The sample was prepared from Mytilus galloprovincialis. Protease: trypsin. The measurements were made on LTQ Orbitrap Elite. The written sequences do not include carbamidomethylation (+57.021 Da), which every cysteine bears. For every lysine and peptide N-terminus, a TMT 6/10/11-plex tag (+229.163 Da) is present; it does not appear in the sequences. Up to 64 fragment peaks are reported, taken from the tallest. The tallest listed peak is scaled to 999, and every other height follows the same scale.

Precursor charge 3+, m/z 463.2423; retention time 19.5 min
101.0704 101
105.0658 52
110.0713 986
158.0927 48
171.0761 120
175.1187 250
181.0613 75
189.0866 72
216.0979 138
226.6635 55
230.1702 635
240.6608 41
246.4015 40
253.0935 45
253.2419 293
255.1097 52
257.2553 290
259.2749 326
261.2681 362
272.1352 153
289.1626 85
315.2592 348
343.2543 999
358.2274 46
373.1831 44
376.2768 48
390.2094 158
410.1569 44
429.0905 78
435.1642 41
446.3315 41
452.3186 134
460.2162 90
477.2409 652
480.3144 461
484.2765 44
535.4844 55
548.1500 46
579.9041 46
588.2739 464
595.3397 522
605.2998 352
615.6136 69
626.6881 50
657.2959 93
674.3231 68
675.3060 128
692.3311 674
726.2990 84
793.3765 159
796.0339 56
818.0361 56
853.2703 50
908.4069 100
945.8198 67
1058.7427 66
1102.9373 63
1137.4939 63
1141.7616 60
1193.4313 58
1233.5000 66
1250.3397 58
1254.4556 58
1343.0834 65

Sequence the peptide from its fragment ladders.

For the precursor at m/z 463.2423 in charge state 3+, the neutral mass is 1386.705 Da.

Start at 19.018 (water plus a proton) and follow the y series from the C-terminus:
y1 175.1187: +156.1009 = R
y2 289.1626: +114.0439 = N
y3 390.2094: +101.0468 = T
y4 477.2409: +87.0315 = S
y5 605.2998: +128.0589 = Q
y6 692.3311: +87.0313 = S
y7 793.3765: +101.0454 = T
y8 908.4069: +115.0304 = D
From the last y ion up to MH+: 479.31 = a gap, perhaps H + L/I, after taking off the terminal +229.16

Stepping through the b ions from the N-terminus, beginning from a proton (1.007):
b1 343.2543: +342.2470 = L/I with the terminal +229.16
b2 480.3144: +137.0601 = H
b3 595.3397: +115.0253 = D

Spectrum assigned to IHDTSQSTNR (calc. 1386.705 Da). Note that the steps do not separate L from I.

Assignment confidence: high, 99%
Interpreted peaks: 175.1187 = y1 | 289.1626 = y2 | 390.2094 = y3 | 477.2409 = y4 | 605.2998 = y5 | 692.3311 = y6 | 793.3765 = y7 | 908.4069 = y8 | 343.2543 = b1 | 480.3144 = b2 | 240.6608 = b2^2+ | 595.3397 = b3 | 158.0927 = y1-NH3 | 272.1352 = y2-NH3 | 373.1831 = y3-NH3 | 460.2162 = y4-NH3 | 588.2739 = y5-NH3 | 674.3231 = y6-H2O | 675.3060 = y6-NH3 | 315.2592 = a1 | 452.3186 = a2 | 171.0761 = internal-TS-H2O | 189.0866 = internal-TS | 216.0979 = internal-SQ | 253.0935 = internal-HD | 101.0704 = immonium Q | 110.0713 = immonium H | 230.1702 = intact tag